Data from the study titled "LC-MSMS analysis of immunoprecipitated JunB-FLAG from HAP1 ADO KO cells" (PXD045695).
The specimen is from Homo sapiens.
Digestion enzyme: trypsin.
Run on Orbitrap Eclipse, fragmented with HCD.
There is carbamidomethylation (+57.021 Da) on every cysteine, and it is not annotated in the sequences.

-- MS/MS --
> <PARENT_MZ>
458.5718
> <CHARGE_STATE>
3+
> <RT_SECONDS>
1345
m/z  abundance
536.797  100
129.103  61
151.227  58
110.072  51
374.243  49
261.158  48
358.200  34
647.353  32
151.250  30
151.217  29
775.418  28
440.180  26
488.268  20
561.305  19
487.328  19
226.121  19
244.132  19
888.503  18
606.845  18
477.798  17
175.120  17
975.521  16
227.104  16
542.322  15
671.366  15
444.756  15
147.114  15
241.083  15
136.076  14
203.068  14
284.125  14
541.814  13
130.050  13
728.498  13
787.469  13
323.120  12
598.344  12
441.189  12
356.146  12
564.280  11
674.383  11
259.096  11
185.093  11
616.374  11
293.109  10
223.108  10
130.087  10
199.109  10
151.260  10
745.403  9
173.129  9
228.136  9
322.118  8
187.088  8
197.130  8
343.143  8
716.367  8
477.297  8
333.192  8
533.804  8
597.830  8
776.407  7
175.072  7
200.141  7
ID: DSVPSLQGEKASR
Probability: 99%
PTMs: none | Molecular formula: C56H96N18O22 | Monoisotopic mass: 1372.6947 Da | Precursor mass error: -0.8 ppm | Intensity explained: 27% | Backbone bonds with an ion: 8 of 12 | Order not shown by the fragments: D1-S2, G8-K10, A11-S12
Identified fragments: 175.120 [y1], 333.192 [y3], 647.353 [y6], 775.418 [y7], 888.503 [y8], 444.756 [y8^2], 975.521 [y9], 488.268 [y9^2], 536.797 [y10^2], 358.200 [y10^3], 203.068 [b2], 284.125 [b3-18], 175.072 [a2]